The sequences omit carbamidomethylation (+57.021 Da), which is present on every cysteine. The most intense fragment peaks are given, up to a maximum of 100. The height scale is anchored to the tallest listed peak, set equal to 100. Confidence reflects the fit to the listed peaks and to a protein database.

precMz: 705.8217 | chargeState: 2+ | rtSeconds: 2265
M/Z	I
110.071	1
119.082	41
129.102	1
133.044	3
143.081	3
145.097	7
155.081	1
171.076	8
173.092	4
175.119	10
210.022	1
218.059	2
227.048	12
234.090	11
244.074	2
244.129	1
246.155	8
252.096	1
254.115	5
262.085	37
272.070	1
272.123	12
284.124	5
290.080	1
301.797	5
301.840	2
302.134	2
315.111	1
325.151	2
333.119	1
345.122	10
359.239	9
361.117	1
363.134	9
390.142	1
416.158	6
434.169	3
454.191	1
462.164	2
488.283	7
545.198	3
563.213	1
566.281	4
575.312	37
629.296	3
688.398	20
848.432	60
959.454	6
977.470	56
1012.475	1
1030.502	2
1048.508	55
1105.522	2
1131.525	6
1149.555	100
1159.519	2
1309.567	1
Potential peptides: {"TCTAECISELAR": 0.99}
Modified residues: only the fixed ones
Monoisotopic mass: 1409.6279 Da
Matched intensity: 81%
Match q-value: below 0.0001
Protein match: AAA+ ATPase domain-containing protein (SMACR_02851, A0A8S8ZX32)
Protein positions: 601-612
Taxon: Sordaria macrospora
Residues whose order the peaks leave open: T1-C2
Peak annotations:
m/z 175.119: y1
m/z 246.155: y2
m/z 359.239: y3
m/z 488.283: y4
m/z 575.312: y5
m/z 688.398: y6
m/z 848.432: y7
m/z 977.470: y8
m/z 1048.508: y9
m/z 1149.555: y10
m/z 262.085: b2
m/z 363.134: b3
m/z 434.169: b4
m/z 563.213: b5
m/z 959.454: y8-H2O
m/z 1030.502: y9-H2O
m/z 566.281: y10-H2O^2
m/z 244.074: b2-H2O
m/z 345.122: b3-H2O
m/z 416.158: b4-H2O
m/z 545.198: b5-H2O
m/z 234.090: a2
m/z 145.097: int(TA-CO)
m/z 155.081: int(TA-H2O)
m/z 173.092: int(TA)
m/z 272.070: int(EC-H2O)
m/z 284.124: int(TAE-H2O)
m/z 290.080: int(EC)
m/z 302.134: int(TAE)
m/z 315.111: int(CTA-H2O)
m/z 333.119: int(CTA)
m/z 361.117: int(AEC)
m/z 462.164: int(CTAE)
m/z 133.044: imm C(cam)

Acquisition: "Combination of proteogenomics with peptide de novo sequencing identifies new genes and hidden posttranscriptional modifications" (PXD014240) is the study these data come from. Material from Sordaria macrospora was analysed. Experimental condition: strain: R19027 (wild type); genotype: wild type; genome: PRJNA391581; material: mycelium; time: 7 days; medium: BMM liquid medium; method: trypsin digestion, pH 8. Proteins were proteolysed with trypsin.